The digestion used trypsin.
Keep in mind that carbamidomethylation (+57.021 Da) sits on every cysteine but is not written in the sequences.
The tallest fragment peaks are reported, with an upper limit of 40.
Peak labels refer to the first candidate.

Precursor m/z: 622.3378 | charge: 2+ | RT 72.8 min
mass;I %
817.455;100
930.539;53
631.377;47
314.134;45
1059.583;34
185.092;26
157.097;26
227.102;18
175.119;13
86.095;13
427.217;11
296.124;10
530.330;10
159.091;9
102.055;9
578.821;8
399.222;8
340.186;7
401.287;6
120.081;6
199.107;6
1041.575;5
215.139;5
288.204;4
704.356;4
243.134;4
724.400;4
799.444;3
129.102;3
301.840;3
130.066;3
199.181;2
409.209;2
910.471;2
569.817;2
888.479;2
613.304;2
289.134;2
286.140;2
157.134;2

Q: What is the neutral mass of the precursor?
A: With 1.00728 as the proton mass, (m/z − 1.00728) × 2 = 1242.661 Da.

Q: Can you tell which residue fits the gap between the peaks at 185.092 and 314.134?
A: The residue mass of glutamate (E) is 129.043, which matches the gap of 129.042.

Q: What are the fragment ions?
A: {"y1+": 175.119, "y2+": 288.204, "y3+": 401.287, "y4+": 530.330, "y5+": 631.377, "y6+": 817.455, "y7+": 930.539, "y8+": 1059.583, "y9++": 578.821, "b2+": 185.092, "b3+": 314.134, "b4+": 427.217, "y6-H2O+": 799.444, "y8-H2O+": 1041.575, "y9-H2O++": 569.817, "b3-H2O+": 296.124, "b4-H2O+": 409.209, "a2+": 157.097, "a3+": 286.140, "a4+": 399.222, "int(PE-CO)": 199.107, "int(EL-CO)": 215.139, "int(PE)": 227.102, "int(EL)": 243.134, "int(PEL)": 340.186, "L/I immonium": 86.095, "E immonium": 102.055, "W immonium": 159.091}

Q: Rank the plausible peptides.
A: SPELWTELIR
Certainty: secure

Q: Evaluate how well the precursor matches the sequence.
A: Expected m/z 622.3377; deviation +0.2 ppm.

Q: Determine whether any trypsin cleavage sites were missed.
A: No.

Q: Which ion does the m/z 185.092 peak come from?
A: m/z: 185.092 | Ion: b2+ | Description: the first 2 residues (SP), charge 1+

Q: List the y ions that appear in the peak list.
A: y1, y2, y3, y4, y5, y6, y7, y8 and y9.